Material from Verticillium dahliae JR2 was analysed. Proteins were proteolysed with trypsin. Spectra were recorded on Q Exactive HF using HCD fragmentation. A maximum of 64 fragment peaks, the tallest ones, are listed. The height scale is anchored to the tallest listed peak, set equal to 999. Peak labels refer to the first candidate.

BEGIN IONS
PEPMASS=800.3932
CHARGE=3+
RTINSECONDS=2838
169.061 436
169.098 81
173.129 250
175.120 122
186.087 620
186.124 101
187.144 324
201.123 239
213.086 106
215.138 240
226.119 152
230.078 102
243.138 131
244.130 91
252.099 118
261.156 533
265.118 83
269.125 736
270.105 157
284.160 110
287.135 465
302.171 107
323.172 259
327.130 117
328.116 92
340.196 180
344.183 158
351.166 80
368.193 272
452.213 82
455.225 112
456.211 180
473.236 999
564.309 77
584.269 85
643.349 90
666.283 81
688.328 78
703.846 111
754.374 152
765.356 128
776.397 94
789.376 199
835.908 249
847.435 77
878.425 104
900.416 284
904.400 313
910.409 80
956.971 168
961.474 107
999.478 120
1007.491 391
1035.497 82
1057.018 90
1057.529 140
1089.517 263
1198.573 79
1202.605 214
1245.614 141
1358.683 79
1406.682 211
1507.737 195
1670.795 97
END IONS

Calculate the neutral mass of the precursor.
2398.158 Da = 3 × (m/z − 1.00728).

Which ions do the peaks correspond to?
261.156  y2 +NK
473.236  y4 +PD
688.328  y6 +SQ
789.376  y7 +T
904.400  y8 +D
1089.517  y9 +K[Carbamidomethyl]
1202.605  y10 +L
1406.682  y12 +GF
703.846  y12^2+
1507.737  y13 +T
754.374  y13^2+
1670.795  y14 +Y
835.908  y14^2+
900.416  y15^2+ +E
956.971  y16^2+ +I
1007.491  y17^2+ +T
1057.018  y18^2+ +V
186.087  b2 +GQ
287.135  b3 +T
244.130  y2-NH3
455.225  y4-H2O
456.211  y4-NH3
584.269  y5-NH3
169.061  b2-NH3
269.125  b3-H2O
270.105  b3-NH3
368.193  b4-H2O
847.435  b15-H2O^2+
173.129  internal-TV-CO
187.144  internal-TI-CO
201.123  internal-TV
213.086  internal-PD
215.138  internal-TI
226.119  internal-QP
230.078  internal-DN
265.118  internal-YT
284.160  internal-TVT-H2O
302.171  internal-TVT
327.130  internal-PDN
344.183  internal-TIE

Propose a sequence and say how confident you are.
GQTVTIEYTGFLK[Carbamidomethyl]DTSQPDNK - 0.90

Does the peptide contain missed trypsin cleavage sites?
Zero missed sites.

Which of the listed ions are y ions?
y2, y4, y6, y7, y8, y9, y10, y12, y13, y14, y15, y16, y17 and y18.

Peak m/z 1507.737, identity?
m/z 1507.737 is y13: the last 13 residues (TGFLKDTSQPDNK), charge 1+.

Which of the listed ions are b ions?
b2 and b3.